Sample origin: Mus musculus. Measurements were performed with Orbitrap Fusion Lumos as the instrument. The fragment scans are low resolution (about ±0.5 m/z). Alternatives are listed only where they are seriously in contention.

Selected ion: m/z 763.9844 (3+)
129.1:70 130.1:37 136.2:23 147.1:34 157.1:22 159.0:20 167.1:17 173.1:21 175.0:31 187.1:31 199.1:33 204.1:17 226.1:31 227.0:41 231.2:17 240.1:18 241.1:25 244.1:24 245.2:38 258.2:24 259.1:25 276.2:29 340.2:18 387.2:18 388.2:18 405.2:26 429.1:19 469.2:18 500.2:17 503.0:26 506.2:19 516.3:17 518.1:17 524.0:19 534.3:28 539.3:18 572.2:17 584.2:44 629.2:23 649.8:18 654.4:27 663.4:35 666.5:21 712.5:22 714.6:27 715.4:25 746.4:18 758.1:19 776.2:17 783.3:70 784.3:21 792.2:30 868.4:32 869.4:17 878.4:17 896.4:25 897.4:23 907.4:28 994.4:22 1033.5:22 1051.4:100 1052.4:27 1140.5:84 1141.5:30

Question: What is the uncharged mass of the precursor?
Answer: 2288.931 Da = 3 × (m/z − 1.00728).

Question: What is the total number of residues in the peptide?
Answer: 20 residues in total.

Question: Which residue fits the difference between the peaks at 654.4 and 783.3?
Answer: The residue mass of glutamate (E) is 129.0, which matches the gap of 128.9.

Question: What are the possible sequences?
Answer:
1. [Dehydrated]-ESDDKPEIEDVGSDEEEEEK - 99%

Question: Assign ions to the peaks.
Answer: {"1051.4": "y9", "1140.5": "b10", "129.1": "y1-H2O", "783.3": "b7", "663.4": "y5", "147.1": "y1", "199.1": "b2", "868.4": "a8", "1141.5": "b10 iso1", "792.2": "y6", "276.2": "y2", "907.4": "y7", "534.3": "y4", "1052.4": "y9 iso1", "654.4": "b6", "405.2": "y3", "896.4": "b8", "258.2": "y2-H2O", "994.4": "y8", "784.3": "b7 iso1", "758.1": "prec-H2O^3", "429.1": "b4", "387.2": "y3-H2O", "539.3": "b5-H2O", "878.4": "b8-H2O"}